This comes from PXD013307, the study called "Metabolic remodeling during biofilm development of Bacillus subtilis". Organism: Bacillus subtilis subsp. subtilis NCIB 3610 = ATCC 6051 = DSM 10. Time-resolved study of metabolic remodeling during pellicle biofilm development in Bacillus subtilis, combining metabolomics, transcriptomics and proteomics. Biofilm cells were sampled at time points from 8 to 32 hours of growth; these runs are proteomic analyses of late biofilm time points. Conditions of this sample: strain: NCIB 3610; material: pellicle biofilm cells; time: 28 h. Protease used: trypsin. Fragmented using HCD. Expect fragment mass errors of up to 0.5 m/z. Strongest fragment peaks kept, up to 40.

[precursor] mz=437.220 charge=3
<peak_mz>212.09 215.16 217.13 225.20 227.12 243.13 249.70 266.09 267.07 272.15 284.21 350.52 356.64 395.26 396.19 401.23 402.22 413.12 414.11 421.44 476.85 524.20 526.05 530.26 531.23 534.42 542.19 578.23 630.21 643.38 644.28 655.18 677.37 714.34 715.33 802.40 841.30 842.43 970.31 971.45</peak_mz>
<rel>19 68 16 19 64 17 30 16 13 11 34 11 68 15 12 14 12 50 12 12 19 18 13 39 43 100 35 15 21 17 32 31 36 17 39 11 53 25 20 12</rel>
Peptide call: ELPEWIEEHK - 99%
Elemental formula: C60H88N14O19
Backbone bonds with an ion: 6 of 9
From protein: tRNA uridine(34) hydroxylase (trhO, O31457)
Location: 158-167
Order taken from the database: E1-L2, W5-I6, H9-K10
Fragment annotation:
y(2) 284.21
y(3) 413.12
y(4) 542.19
y(6) 841.30
y(6)^2+ 421.44
y(7) 970.31
y(8)^2+ 534.42
y(8)^3+ 356.64
b(2) 243.13
y(2)-H2O 266.09
y(4)-H2O 524.20
y(7)-H2O^2+ 476.85
a(2) 215.16
b(5) or y(5) 655.18
y(3) 13C 414.11
y(6) 13C 842.43
y(7) 13C 971.45